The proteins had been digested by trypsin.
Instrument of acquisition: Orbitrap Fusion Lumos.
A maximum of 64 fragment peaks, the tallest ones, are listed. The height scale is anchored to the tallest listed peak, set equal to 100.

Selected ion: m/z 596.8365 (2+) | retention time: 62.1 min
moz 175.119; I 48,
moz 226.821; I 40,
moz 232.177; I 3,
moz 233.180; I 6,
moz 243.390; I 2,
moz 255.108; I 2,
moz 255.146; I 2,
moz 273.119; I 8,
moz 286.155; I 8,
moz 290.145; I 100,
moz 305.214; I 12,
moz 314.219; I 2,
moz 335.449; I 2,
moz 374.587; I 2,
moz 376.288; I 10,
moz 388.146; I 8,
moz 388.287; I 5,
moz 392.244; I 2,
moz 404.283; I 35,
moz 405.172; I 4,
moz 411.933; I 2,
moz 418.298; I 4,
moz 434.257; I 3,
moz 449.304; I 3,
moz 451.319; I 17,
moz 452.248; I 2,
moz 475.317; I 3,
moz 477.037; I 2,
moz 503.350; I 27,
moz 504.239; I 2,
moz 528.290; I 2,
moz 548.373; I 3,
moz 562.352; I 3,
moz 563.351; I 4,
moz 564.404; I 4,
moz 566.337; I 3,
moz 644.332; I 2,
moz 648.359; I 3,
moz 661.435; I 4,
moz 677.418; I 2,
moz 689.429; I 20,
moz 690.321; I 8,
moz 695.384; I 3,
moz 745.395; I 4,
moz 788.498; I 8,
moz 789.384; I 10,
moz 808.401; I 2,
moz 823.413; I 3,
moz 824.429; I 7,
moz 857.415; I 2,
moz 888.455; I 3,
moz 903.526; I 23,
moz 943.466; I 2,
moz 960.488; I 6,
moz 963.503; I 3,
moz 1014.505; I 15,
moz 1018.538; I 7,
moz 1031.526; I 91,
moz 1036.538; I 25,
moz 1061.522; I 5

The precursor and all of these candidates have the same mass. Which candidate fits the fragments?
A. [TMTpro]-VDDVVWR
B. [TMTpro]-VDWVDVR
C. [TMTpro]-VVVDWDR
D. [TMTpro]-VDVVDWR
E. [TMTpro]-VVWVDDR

E, peptide [TMTpro]-VVWVDDR.

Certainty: 99%
Fragment assignments: 175.119 [y(1)] | 273.119 [y(2)-17] | 286.155 [int VW] | 290.145 [y(2)] | 305.214 [whole tag] | 376.288 [a(1)] | 388.146 [y(3)-17] | 404.283 [b(1)] | 405.172 [y(3)] | 503.350 [b(2)] | 504.239 [y(4)] | 661.435 [a(3)] | 689.429 [b(3)] | 690.321 [y(5)] | 788.498 [b(4)] | 789.384 [y(6)] | 903.526 [b(5)]